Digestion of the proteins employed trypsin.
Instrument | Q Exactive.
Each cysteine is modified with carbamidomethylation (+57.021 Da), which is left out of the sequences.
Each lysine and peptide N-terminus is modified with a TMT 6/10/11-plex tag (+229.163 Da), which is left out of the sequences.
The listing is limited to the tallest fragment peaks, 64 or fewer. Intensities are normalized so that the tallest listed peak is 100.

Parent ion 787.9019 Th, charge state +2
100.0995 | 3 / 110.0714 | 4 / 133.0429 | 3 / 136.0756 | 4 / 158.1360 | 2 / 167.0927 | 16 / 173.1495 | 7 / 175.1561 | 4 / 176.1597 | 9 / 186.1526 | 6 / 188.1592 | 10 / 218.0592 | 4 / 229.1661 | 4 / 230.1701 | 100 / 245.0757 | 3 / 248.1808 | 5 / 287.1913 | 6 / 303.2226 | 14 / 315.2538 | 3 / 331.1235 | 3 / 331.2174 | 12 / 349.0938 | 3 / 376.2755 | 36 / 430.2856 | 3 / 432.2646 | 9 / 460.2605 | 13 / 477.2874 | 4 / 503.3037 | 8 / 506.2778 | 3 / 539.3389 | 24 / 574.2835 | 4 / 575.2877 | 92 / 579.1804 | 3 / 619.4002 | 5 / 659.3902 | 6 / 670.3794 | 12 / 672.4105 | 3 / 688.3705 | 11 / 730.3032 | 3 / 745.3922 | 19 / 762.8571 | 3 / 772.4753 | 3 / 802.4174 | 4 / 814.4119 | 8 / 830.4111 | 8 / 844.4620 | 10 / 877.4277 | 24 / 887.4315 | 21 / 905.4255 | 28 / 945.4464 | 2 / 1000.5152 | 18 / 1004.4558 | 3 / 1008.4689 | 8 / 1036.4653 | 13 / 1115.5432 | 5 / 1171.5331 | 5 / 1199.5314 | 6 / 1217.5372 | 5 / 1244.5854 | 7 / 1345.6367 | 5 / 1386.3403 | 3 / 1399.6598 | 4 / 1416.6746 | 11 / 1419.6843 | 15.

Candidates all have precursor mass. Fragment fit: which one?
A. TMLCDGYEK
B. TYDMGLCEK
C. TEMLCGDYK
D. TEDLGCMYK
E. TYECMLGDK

D; TEDLGCMYK. b and y ions matched to peaks: 4 for A, 4 for B, 8 for C, 16 for D and 4 for E.

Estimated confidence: 0.99
Matched peaks:
m/z 376.28: y1
m/z 539.34: y2
m/z 670.38: y3
m/z 830.41: y4
m/z 887.43: y5
m/z 1000.52: y6
m/z 1115.54: y7
m/z 1244.59: y8
m/z 331.22: b1
m/z 460.26: b2
m/z 575.29: b3
m/z 688.37: b4
m/z 745.39: b5
m/z 905.43: b6
m/z 1036.47: b7
m/z 1199.53: b8
m/z 303.22: a1
m/z 432.26: a2
m/z 877.43: a6
m/z 1008.47: a7
m/z 1171.53: a8
m/z 218.06: internal GC
m/z 245.08: internal ED
m/z 133.04: imm(C(cam))
m/z 136.08: imm(Y)
m/z 230.17: intact tag